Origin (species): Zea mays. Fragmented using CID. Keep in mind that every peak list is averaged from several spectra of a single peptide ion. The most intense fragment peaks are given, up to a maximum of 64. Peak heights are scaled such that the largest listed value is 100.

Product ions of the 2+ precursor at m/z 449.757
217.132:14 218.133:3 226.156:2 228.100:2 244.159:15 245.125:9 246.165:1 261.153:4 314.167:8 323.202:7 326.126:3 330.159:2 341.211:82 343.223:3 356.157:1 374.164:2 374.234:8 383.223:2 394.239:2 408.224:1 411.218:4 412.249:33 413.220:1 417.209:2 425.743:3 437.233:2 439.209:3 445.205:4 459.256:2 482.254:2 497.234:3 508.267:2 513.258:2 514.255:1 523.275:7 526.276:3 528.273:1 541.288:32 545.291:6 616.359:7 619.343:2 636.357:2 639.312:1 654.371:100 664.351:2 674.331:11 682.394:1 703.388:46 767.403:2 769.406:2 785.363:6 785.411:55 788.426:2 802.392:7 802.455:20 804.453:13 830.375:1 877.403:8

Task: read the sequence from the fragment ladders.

Taking the precursor at m/z 449.757 with its charge of 2+, we get a neutral mass of 897.499 Da.

y series read C-terminus first; origin at water plus a proton (19.018):
y2 244.159: +225.141 = possibly K + P (order not shown)
y3 341.211: +97.052 = P
y4 412.249: +71.038 = A
y5 541.288: +129.039 = E
y6 654.371: +113.083 = L/I
y7 785.411: +131.040 = M
Last y ion to whole peptide (MH+): 113.10 = L/I

These singly charged ions give only part of the sequence: LMLEAP(225.141 Da). L stands for leucine or isoleucine, which have the same mass.

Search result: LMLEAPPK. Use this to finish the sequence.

225.141 Da is PK, whose residues add up to 225.148.
Calculated mass 897.499 Da; observed 897.499 Da.

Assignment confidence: 99%
Assignments:
244.159 → y2
341.211 → y3
412.249 → y4
541.288 → y5
654.371 → y6
785.411 → y7
245.125 → b2
323.202 → y3-18
394.239 → y4-18
523.275 → y5-18
636.357 → y6-18
767.403 → y7-18
217.132 → a2
314.167 → internal LEA
356.157 → internal MLE-18
374.164 → internal MLE
411.218 → internal LEAP
445.205 → internal MLEA
218.133 → a2 isotope